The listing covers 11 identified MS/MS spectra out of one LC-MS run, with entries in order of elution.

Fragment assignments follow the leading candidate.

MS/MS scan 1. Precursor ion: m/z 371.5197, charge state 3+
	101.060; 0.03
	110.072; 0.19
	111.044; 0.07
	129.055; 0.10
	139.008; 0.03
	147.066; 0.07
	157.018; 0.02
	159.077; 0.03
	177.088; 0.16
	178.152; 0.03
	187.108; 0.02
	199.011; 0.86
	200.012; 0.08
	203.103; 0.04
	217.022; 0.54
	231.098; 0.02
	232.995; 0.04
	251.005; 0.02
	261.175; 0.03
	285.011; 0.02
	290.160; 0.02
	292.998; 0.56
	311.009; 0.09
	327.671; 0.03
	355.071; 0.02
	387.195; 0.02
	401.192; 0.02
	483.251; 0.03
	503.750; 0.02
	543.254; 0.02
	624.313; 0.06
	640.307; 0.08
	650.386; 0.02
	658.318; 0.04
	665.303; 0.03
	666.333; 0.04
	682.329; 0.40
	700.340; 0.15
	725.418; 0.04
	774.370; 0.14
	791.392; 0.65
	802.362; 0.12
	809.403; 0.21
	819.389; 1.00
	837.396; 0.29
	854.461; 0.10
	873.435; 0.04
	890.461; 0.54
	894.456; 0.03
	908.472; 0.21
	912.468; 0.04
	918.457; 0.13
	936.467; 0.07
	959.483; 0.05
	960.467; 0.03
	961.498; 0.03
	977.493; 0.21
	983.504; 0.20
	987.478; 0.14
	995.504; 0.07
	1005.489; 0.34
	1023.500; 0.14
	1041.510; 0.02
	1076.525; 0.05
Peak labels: y2 +SA (177.088) | y6 (725.418) | y7 +E (854.461) | y8 +E (983.504) | b5 (700.340) | b6 +H (837.396) | b7 +V (936.467) | b8 +S (1023.500) | y2-H2O (159.077) | y8-H2O++ (483.251) | b5-H2O (682.329) | b6-H2O (819.389) | b7-H2O (918.457) | b8-H2O (1005.489) | a2 (231.098) | a6 (809.403) | a7 (908.472) | a8 (995.504) | imm. H (110.072)
Sequence: EEERRHVSA
P(correct): 99%
Runners-up: nothing close
Modifications: none
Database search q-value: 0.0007

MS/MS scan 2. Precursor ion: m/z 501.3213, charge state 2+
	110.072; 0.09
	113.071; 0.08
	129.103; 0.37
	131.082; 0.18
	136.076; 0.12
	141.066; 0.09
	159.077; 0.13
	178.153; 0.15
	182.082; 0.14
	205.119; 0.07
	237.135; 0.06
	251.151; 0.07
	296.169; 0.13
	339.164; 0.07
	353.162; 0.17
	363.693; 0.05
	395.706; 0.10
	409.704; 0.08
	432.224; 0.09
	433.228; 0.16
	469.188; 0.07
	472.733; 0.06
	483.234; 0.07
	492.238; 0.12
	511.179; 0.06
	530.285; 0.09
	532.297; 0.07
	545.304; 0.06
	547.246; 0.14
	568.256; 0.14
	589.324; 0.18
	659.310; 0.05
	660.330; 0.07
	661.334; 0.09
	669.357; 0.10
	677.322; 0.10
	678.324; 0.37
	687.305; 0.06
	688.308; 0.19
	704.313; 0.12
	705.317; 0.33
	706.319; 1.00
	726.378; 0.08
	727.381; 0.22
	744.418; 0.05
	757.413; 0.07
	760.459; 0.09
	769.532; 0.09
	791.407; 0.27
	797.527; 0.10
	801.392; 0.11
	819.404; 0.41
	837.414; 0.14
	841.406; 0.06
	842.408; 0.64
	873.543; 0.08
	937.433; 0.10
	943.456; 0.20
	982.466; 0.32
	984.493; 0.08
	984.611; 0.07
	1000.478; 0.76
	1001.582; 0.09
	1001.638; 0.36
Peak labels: y2 +SV (205.119) | y7 (760.459) | y8 +L (873.543) | b7 (797.527) | a7 (769.532) | p (1001.638)
Sequence: KLVKSQISV
P(correct): 90%
Runners-up: nothing close
Modifications: none
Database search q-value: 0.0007

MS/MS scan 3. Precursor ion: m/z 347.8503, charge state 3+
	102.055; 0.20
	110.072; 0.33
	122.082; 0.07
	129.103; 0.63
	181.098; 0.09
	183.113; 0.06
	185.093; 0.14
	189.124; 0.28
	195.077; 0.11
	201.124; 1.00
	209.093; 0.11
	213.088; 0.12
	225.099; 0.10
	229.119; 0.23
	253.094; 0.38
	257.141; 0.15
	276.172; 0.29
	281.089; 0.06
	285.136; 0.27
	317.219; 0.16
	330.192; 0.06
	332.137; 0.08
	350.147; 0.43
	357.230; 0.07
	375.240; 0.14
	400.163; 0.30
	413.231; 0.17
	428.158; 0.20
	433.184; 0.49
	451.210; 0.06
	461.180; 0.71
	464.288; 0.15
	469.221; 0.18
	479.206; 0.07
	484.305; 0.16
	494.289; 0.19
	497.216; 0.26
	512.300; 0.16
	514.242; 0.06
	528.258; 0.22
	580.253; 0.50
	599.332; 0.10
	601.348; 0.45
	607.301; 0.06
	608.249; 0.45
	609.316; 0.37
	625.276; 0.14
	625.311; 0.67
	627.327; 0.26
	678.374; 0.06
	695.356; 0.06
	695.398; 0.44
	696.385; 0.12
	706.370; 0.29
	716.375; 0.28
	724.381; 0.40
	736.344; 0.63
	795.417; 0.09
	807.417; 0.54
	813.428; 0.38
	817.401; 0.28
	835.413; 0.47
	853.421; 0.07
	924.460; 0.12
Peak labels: y2 +VA (189.124) | y3 +K (317.219) | y4 +F (464.288) | y5 +H (601.348) | y6 +D (716.375) | y7 +P (813.428) | b2 +VE (229.119) | b7 (853.421) | y7-H2O (795.417) | y8-H2O (924.460) | b7-H2O (835.413) | a2 (201.124) | internal-PDH (350.147) | internal-FKV (375.240) | internal-DHF (400.163) | internal-HFK (413.231) | internal-PDHF (497.216) | internal-HFKV (512.300) | internal-DHFK (528.258) | internal-PDHFK (625.311) | internal-PDHFKV (724.381) | imm. E (102.055) | imm. H (110.072)
Sequence: VEPDHFKVA
P(correct): 99%
Runners-up: nothing close
Modifications: none
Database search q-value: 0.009

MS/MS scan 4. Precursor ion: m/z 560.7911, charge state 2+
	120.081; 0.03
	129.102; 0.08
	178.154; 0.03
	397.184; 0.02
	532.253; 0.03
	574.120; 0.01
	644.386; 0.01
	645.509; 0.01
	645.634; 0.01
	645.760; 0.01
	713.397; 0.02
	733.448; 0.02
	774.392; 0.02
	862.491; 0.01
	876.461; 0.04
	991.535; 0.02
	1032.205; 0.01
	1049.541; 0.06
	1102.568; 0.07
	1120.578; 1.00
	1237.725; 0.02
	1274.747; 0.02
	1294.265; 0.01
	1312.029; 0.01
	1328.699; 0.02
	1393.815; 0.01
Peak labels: y6 (733.448) | y7 +E (862.491) | y8 +E (991.535) | p (1120.578) | imm. F (120.081)
Sequence: EEEFRRLAA
P(correct): 90%
Runners-up: nothing close
Modifications: none
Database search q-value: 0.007

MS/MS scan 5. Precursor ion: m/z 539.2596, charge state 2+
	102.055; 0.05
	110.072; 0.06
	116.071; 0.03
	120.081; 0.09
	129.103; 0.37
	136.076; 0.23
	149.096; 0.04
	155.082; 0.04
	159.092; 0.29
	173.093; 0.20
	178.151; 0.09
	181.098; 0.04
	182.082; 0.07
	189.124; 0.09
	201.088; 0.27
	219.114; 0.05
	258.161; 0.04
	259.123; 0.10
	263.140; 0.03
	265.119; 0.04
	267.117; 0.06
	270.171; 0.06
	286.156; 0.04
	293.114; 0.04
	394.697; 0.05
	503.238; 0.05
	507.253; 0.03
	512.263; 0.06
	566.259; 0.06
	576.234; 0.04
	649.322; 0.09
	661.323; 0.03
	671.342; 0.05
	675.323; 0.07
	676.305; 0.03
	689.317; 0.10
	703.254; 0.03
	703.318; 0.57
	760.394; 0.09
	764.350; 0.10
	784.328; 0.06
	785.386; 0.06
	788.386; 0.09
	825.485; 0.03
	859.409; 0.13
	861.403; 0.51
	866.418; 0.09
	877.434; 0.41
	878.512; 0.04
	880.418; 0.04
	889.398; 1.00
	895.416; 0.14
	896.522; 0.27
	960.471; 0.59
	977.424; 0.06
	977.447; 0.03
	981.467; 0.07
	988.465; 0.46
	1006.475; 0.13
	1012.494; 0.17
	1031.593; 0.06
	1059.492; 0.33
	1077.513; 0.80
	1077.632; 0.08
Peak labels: y2 +VA (189.124) | y4 +HW (512.263) | y5 +H (649.322) | y6 +D (764.350) | y7 +L (877.434) | y8 +E (1006.475) | b2 +AE (201.088) | b5 +LDH (566.259) | b6 +H (703.318) | b7 +W (889.398) | b8 +V (988.465) | a2 (173.093) | a6 (675.323) | a7 (861.403) | a8 (960.471) | p (1077.513) | internal-WV-CO (258.161) | internal-WV (286.156) | internal-LDHH (503.238) | internal-DHHW (576.234) | imm. E (102.055) | imm. H (110.072) | imm. W (159.092)
Sequence: AELDHHWVA
P(correct): 99%
Runners-up: nothing close
Modifications: none
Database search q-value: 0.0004

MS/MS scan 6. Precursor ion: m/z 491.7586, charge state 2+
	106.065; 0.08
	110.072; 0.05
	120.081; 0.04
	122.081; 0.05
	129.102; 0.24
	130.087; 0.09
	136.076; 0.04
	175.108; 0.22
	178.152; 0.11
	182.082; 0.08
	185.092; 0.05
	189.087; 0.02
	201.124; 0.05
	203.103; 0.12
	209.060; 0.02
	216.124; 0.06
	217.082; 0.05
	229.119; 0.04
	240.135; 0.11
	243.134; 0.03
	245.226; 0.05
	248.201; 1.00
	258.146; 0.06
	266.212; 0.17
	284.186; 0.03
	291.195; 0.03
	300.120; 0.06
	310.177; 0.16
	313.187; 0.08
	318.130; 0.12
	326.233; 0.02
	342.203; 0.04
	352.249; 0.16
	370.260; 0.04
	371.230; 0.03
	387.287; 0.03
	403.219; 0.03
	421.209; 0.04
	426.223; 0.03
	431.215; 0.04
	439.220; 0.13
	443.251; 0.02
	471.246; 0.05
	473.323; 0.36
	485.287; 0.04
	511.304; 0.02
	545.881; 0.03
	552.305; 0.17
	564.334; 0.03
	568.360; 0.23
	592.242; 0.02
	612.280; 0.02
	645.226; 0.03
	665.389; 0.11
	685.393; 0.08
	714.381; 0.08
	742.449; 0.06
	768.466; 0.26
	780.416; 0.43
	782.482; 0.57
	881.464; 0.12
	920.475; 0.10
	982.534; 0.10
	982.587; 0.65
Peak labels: y1 +Y (182.082) | y2 +K (310.177) | y3 +E (439.220) | y4 +I (552.305) | y5 +I (665.389) | y6 +D (780.416) | y7 +T (881.464) | b2 +TT (203.103) | b3 +D (318.130) | b4 +I (431.215) | y3-H2O (421.209) | b2-H2O (185.092) | b3-H2O (300.120) | a2 (175.108) | a4 (403.219) | internal-DII (342.203) | internal-IEK (371.230) | internal-TDII (443.251) | internal-DIIE (471.246) | imm. Y (136.076)
Sequence: TTDIIEKY
P(correct): 99%
Runners-up: nothing close
Modifications: none
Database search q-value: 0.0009

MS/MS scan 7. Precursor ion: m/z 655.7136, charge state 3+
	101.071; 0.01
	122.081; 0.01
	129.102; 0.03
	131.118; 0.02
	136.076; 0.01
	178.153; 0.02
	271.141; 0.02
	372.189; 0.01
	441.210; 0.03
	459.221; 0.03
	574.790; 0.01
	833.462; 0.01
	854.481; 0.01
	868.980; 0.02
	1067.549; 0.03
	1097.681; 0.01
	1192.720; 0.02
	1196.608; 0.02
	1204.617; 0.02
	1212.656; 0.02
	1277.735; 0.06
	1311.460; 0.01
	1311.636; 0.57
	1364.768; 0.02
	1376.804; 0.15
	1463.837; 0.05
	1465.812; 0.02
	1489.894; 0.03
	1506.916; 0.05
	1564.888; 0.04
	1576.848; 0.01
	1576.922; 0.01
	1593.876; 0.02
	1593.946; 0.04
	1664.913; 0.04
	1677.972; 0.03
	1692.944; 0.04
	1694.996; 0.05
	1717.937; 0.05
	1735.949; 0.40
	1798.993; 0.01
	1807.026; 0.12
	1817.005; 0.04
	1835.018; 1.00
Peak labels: y1 +I-[-0.9840] (131.118) | y12 (1097.681) | y16 (1506.916) | y17 +S (1593.946) | y18 +T (1694.996) | b3 +AAQ (271.141) | b4 +T (372.189) | b5 +S (459.221) | b12 (1067.549) | b18 (1664.913) | b19 +A (1735.949) | b20 +V (1835.018) | y16-NH3 (1489.894) | y17-NH3 (1576.922) | y18-NH3 (1677.972) | b5-H2O (441.210) | b19-H2O (1717.937) | b20-H2O (1817.005) | a20 (1807.026) | imm. Q (101.071)
Sequence: AAQTSPSPKAGAATGRIVAVI-[-0.9840]
P(correct): 90%
Runners-up: nothing close
Modifications: amidation on the C-terminus
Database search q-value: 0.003

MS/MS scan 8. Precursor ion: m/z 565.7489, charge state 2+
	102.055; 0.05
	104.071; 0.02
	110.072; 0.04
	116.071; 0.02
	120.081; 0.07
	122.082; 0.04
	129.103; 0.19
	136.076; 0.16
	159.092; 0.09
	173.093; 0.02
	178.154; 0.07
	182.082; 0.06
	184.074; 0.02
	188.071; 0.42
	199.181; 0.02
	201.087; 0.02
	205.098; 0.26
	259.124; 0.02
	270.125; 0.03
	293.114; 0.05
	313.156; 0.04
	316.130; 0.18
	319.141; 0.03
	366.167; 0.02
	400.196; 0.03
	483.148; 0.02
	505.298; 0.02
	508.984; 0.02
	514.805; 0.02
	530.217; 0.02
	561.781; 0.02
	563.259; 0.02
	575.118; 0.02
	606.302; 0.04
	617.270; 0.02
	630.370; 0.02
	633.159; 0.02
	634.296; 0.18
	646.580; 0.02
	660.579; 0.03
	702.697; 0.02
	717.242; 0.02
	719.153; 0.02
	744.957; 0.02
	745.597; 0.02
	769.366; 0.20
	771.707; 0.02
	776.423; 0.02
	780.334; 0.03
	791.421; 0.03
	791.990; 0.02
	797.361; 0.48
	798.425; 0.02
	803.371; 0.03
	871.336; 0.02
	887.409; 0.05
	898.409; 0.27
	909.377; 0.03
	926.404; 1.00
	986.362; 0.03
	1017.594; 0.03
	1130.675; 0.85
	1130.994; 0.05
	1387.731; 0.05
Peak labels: y1 +W (205.098) | y6 (887.409) | b3 +NER (400.196) | b4 +Y (563.259) | b5 +A (634.296) | b6 +Y (797.361) | b7 +E (926.404) | y2-H2O (316.130) | b5-NH3 (617.270) | b6-NH3 (780.334) | b7-NH3 (909.377) | a5 (606.302) | a6 (769.366) | a7 (898.409) | internal-YE (293.114) | imm. E (102.055) | imm. Y (136.076) | imm. W (159.092)
Sequence: NERYAYEW
P(correct): 99%
Runners-up: nothing close
Modifications: none
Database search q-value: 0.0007

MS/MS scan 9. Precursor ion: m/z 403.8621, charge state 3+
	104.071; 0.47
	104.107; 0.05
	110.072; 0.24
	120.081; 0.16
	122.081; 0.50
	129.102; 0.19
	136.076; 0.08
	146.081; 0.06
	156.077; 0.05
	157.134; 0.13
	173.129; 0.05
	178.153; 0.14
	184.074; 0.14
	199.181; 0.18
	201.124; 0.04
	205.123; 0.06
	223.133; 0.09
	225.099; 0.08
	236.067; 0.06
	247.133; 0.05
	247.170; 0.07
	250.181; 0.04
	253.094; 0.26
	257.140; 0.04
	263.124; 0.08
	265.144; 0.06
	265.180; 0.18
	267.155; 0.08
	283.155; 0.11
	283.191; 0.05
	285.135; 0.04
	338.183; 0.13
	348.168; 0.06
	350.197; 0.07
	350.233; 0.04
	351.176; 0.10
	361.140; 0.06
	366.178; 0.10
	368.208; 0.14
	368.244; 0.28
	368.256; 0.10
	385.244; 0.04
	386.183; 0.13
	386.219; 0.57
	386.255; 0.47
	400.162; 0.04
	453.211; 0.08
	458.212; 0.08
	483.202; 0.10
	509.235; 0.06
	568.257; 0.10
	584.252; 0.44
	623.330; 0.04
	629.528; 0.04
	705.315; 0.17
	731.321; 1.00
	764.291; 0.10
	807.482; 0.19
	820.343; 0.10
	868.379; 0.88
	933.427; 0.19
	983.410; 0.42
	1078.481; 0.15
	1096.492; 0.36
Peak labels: y2 +RY (338.183) | y3 +D (453.211) | y4 +M (584.252) | y5 +F (731.321) | y6 +H (868.379) | y7 +D (983.410) | y8 +L (1096.492) | y7-H2O++ (483.202) | y8-H2O (1078.481) | a2 (199.181) | internal-LDH (366.178) | internal-DHF (400.162) | imm. H (110.072) | imm. F (120.081) | imm. Y (136.076)
Sequence: LLDHFMDRY
P(correct): 99%
Runners-up: nothing close
Modifications: none
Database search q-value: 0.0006

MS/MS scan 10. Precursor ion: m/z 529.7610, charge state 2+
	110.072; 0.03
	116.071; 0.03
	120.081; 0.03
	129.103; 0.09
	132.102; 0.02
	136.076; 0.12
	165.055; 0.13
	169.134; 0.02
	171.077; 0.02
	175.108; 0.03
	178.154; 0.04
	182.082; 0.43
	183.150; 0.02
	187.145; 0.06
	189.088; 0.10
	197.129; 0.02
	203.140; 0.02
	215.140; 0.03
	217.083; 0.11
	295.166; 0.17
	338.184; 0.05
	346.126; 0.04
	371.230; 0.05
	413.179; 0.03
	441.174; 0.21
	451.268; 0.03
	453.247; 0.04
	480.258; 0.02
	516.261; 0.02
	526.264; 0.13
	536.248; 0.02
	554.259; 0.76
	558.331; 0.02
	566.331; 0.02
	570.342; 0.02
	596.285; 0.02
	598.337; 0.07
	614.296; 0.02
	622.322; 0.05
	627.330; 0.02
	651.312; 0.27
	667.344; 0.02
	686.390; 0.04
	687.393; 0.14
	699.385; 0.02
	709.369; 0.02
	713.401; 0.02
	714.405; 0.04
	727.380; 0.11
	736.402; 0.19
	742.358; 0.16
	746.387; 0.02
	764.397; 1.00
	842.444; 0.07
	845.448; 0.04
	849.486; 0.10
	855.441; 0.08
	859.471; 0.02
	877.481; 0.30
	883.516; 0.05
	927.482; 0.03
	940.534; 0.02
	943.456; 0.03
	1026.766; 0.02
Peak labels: y1 +P (116.071) | y4 +SHL (453.247) | y5 +L (566.331) | y6 +F (713.401) | y7 +E (842.444) | b2 +SE (217.083) | b3 +E (346.126) | b8 (943.456) | a2 (189.088) | imm. H (110.072) | imm. F (120.081)
Sequence: SEEFLSHLP
P(correct): 90%
Runners-up: nothing close
Modifications: none
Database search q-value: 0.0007
Probably co-isolated: STDHIPILY, charge 2, m/z 529.78; its peaks: y1 (182.082) | y2 (295.166) | b4 (441.174) | b5 (554.259) | b6 (651.312) | b7 (764.397) | b8 (877.481)

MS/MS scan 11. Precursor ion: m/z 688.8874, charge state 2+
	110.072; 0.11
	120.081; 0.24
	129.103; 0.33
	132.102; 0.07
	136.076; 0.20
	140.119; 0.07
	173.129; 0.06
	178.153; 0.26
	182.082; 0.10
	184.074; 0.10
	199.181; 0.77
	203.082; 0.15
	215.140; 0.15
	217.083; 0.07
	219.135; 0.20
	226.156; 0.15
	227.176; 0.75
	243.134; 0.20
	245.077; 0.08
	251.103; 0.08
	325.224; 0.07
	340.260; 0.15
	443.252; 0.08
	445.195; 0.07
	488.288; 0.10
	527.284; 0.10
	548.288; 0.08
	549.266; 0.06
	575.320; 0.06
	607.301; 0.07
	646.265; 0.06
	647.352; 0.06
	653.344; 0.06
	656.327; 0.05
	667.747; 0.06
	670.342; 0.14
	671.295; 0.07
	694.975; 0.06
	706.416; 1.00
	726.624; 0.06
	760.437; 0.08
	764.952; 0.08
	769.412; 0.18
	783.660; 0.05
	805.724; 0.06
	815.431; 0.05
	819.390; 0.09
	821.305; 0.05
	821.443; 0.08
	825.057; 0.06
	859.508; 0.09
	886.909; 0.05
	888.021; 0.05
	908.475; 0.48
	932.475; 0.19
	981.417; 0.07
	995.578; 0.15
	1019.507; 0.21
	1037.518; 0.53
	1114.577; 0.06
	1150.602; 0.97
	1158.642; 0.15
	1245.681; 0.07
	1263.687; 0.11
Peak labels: y1 +L (132.102) | y2 +S (219.135) | y6 (706.416) | y7 +D (821.443) | y8 +S (908.475) | y9 +E (1037.518) | y10 +L (1150.602) | y11 +L (1263.687) | b2 +LL (227.176) | b3 +L (340.260) | b9 (995.578) | b10 +Y (1158.642) | b11 +S (1245.681) | y9-H2O (1019.507) | a2 (199.181) | internal-LE-CO (215.140) | internal-ES (217.083) | internal-PK (226.156) | internal-LE (243.134) | internal-YS (251.103) | internal-PKV (325.224) | internal-LLES (443.252) | internal-LESD (445.195) | internal-PKVY (488.288) | internal-PKVYS (575.320) | imm. Y (136.076)
Sequence: LLLESDPKVYSL
P(correct): 99%
Runners-up: nothing close
Modifications: none
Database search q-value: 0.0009

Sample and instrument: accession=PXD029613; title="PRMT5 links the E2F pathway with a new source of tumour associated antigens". Species of origin: Homo sapiens. HLA class I complexes immunoprecipitated with W6/32 antibody, eluted with acetic acid, peptides separated on ProSwift RP-1S into two pooled fractions (even/odd), label-free, Orbitrap Fusion Lumos. Sample conditions: strain: HCT116; material: colon cancer cells. Protease digestion: not performed. The data come from Orbitrap Fusion Lumos.